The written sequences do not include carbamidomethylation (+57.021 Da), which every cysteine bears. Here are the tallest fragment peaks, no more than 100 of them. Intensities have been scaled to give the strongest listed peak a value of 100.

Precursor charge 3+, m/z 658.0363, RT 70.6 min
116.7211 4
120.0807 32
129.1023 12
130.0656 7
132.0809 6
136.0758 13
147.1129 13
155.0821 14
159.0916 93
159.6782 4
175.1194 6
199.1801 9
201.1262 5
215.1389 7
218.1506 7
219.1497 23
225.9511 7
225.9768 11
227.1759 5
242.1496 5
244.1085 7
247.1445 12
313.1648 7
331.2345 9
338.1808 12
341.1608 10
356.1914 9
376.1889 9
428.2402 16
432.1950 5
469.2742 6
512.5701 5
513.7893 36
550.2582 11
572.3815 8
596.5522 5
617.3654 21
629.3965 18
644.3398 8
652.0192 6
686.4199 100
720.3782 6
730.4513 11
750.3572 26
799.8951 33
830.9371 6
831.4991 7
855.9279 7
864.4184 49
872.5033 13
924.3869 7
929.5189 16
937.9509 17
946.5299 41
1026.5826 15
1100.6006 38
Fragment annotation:
147.1129 → y1 +K
218.1506 → y2 +A
331.2345 → y3 +L
572.3815 → y6 +GAI
629.3965 → y7 +G
686.4199 → y8 +G
872.5033 → y9 +W
929.5189 → y10 +G
1026.5826 → y11 +P
513.7893 → y11(2+)
617.3654 → b5
730.4513 → b6 +L
831.4991 → b7 +T
946.5299 → b8 +D
1100.6006 → b10 +PG
129.1023 → y1-H2O
201.1262 → y2-NH3
428.2402 → y9-NH3(2+)
720.3782 → b14-H2O(2+)
155.0821 → int. PG
199.1801 → int. LL-CO
215.1389 → int. LT
227.1759 → int. LL
242.1496 → int. GAI
244.1085 → int. GW
341.1608 → int. PGW
376.1889 → int. FDL
120.0807 → immonium F
159.0916 → immonium W
Candidate: KFDLLLTDPGWGGGAILAK (near certain)
Precursor error: +2.1 ppm
Matched intensity: 65%
Bond coverage: 12 of 18
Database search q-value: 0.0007
Precursor neutral mass: 1971.087 Da
Termini: one end was not made by the enzyme
Order not fixed by the main ion series: K1-L5, G14-I16

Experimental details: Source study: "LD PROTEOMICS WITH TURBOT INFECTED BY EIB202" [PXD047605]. Sampled organism(s): Scophthalmus maximus. Sample conditions: material: liver lipid droplets; time: 48 hours post-injection; treatment: PBS injection (control). Proteins were proteolysed with trypsin. The spectra come from Q Exactive HF, and fragmentation was by HCD.